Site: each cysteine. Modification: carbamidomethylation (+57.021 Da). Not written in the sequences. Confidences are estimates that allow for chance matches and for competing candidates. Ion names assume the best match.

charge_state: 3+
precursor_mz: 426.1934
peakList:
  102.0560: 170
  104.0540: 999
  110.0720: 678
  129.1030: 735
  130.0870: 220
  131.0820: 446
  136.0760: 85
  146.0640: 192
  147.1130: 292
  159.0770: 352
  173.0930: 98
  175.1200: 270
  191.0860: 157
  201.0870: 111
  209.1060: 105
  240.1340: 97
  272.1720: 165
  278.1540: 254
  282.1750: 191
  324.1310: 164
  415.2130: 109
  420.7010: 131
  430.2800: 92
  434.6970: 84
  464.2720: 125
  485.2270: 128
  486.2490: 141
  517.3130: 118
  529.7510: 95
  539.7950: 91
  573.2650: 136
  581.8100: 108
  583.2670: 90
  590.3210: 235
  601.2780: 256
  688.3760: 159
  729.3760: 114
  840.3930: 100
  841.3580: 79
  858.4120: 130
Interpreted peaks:
y1: 147.11
y2: 278.15
y3: 415.21
y4: 486.25
y5: 601.28
y6: 729.38
y7: 858.41
y9(2+): 529.75
y10(2+): 573.27
y1-H2O: 129.10
y1-NH3: 130.09
y5-H2O: 583.27
y7-H2O(2+): 420.70
y8-H2O(2+): 485.23
a2: 191.09
internal SA-CO: 131.08
internal SA: 159.08
internal AE-CO: 173.09
internal AE: 201.09
internal DAH: 324.13
immonium E: 102.06
immonium M: 104.05
immonium H: 110.07
Ranking:
- MSAEEKDAHMK	99%
PTMs: none | Intensity explained: 72% | Backbone bonds with an ion: 9 of 10 | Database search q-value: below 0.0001

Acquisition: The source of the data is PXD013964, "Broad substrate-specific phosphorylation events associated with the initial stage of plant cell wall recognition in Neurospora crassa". The sample was obtained from Neurospora crassa. Recorded for this sample: strain: FGSC 2489; genotype: wild type; medium: Vogel's salts, pre-grown on 2% sucrose; treatment: D-xylose; dose: 2 mM; time: 2 minute. For digestion, trypsin was used. For these measurements the instrument was Q Exactive.